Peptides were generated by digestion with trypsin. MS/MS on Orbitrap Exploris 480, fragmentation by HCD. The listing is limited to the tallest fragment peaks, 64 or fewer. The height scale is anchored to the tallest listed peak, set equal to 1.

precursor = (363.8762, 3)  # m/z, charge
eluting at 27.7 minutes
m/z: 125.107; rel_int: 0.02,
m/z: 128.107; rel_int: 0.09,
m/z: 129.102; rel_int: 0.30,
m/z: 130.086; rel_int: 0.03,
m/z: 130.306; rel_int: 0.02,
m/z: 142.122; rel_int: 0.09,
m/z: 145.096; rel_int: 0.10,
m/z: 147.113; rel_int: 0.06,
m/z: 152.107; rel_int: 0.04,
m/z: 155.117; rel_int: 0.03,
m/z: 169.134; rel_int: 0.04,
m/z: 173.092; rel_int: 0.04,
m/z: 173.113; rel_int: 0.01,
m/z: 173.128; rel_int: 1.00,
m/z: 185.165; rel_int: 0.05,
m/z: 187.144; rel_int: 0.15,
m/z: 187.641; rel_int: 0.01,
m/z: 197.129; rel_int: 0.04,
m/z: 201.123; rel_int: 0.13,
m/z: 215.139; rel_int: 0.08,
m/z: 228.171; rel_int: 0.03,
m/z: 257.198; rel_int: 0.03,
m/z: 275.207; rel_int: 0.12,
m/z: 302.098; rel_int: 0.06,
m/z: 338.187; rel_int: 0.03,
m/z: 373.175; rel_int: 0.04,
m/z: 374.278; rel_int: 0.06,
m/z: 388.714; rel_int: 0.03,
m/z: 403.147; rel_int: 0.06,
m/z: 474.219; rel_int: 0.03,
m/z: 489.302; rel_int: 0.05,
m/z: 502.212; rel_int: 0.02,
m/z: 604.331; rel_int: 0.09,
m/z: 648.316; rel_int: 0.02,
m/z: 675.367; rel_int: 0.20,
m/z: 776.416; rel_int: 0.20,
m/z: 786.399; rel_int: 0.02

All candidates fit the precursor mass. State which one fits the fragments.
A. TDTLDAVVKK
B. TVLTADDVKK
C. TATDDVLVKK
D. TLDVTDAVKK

B, that is, TVLTADDVKK. Matching b and y ions: 4 for A, 11 for B, 5 for C and 5 for D.

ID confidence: almost certain
Interpreted peaks:
  147.113 y1
  275.207 y2
  374.278 y3
  187.641 y3^2
  489.302 y4
  604.331 y5
  675.367 y6
  338.187 y6^2
  776.416 y7
  388.714 y7^2
  201.123 b2
  129.102 y1-H2O
  130.086 y1-NH3
  257.198 y2-H2O
  173.128 a2
  145.096 internal TA-CO
  173.092 internal TA
  187.144 internal LT-CO
  197.129 internal LT-H2O
  215.139 internal LT
  228.171 internal VK
  302.098 internal ADD
  403.147 internal TADD